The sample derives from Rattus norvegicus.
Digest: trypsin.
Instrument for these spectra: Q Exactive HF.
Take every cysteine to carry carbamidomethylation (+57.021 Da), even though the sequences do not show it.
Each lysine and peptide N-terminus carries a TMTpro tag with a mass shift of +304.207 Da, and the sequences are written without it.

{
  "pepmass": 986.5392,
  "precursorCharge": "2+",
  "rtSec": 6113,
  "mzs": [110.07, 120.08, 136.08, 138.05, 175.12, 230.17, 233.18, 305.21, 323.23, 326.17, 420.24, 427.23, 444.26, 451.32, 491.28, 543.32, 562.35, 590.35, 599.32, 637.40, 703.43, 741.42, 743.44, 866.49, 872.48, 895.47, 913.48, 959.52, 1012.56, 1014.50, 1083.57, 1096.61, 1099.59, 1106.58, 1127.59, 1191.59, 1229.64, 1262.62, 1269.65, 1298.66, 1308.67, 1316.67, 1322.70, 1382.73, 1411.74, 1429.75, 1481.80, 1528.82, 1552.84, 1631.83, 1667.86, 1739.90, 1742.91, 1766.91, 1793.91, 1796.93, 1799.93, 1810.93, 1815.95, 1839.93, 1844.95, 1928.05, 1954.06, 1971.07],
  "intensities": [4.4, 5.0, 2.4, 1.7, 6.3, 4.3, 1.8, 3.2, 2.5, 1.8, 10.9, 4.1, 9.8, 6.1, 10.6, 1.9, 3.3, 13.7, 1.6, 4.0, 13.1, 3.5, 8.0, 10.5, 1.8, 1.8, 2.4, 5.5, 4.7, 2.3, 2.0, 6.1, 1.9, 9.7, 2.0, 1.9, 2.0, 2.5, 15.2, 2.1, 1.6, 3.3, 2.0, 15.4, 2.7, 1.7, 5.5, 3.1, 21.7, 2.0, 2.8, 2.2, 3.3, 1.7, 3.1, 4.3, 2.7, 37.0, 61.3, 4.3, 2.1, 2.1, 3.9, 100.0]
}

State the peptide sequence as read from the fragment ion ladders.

Taking the precursor at m/z 986.5392 with its charge of 2+, we get a neutral mass of 1971.064 Da.

y ladder (C-terminus first), start = water + proton (19.018):
y1 175.12: +156.10 = R
y 444.26: +269.14 = unidentified residues
y 543.32: +99.06 = V
y 743.44: +200.12 = maybe L/I + S, or T + V; order not shown
y 872.48: +129.04 = E
y 959.52: +87.04 = S
y 1106.58: +147.06 = F
y 1269.65: +163.07 = Y
y 1382.73: +113.08 = L/I
y 1481.80: +99.07 = V
y 1552.84: +71.04 = A
Last y -> MH+ (whole peptide): 419.23 = D with the terminal +304.21

b ladder from the N-terminus, baseline proton = 1.007:
b1 420.24: +419.23 = D with the terminal +304.21
b2 491.28: +71.04 = A
b3 590.35: +99.07 = V
b4 703.43: +113.08 = L/I
b5 866.49: +163.06 = Y
b 1229.64: +363.15 = unidentified residues
b 1316.67: +87.03 = S
b 1429.75: +113.08 = L/I
b 1528.82: +99.07 = V

The steps fix DAVLYFSESLV(269.14 Da)R, where a mass stands for residues that they leave open. L is written for L/I.

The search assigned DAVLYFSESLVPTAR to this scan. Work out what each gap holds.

- PTA: calculated 269.138, observed 269.14
Its calculated mass is 1971.064 Da, and the precursor gives 1971.064.

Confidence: high
Annotated peaks: {"immonium F": 120.08, "immonium Y": 136.08, "y1": 175.12, "whole tag": 305.21, "b1": 420.24, "y4-NH3": 427.23, "y4": 444.26, "b2": 491.28, "y5": 543.32, "a3": 562.35, "b3": 590.35, "b4": 703.43, "y7": 743.44, "b5": 866.49, "y8": 872.48, "y9": 959.52, "y10": 1106.58, "b8": 1229.64, "y11": 1269.65, "b9-H2O": 1298.66, "b9": 1316.67, "y12": 1382.73, "b10-H2O": 1411.74, "b10": 1429.75, "y13": 1481.80, "b11": 1528.82, "y14": 1552.84}